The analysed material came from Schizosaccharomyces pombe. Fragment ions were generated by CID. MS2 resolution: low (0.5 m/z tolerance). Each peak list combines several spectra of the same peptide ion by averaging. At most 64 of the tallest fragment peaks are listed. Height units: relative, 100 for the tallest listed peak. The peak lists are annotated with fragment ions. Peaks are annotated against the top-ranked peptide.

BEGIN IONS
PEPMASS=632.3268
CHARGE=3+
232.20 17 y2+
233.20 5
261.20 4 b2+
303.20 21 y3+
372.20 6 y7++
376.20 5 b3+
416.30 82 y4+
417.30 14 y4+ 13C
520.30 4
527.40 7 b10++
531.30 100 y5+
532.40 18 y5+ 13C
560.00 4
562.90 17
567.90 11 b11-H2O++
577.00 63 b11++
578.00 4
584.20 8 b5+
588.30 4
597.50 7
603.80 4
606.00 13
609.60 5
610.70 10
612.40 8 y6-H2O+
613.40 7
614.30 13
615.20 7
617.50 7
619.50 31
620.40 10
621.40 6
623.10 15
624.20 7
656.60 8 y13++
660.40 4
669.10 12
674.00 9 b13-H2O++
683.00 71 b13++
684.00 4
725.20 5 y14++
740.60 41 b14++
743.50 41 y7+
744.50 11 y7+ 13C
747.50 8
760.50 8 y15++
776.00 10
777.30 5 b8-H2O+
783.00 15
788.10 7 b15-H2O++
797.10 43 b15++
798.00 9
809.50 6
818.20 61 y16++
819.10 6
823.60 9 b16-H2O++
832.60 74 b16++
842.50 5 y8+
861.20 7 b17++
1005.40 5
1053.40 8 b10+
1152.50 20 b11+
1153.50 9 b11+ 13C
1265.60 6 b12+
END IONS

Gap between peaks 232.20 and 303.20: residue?
The gap is 71.00, which matches alanine (A), residue mass 71.04.

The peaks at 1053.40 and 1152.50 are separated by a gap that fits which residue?
Gap of 99.10 observed, consistent with residue mass 99.07 for valine (V).

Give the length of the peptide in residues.
18 amino acid residues.

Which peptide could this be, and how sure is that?
FLDAHPGGEEVLVDLAGR (99%)

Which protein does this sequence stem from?
Probable cytochrome b5 2 (oca8, Q9USM6), residues 34 to 51.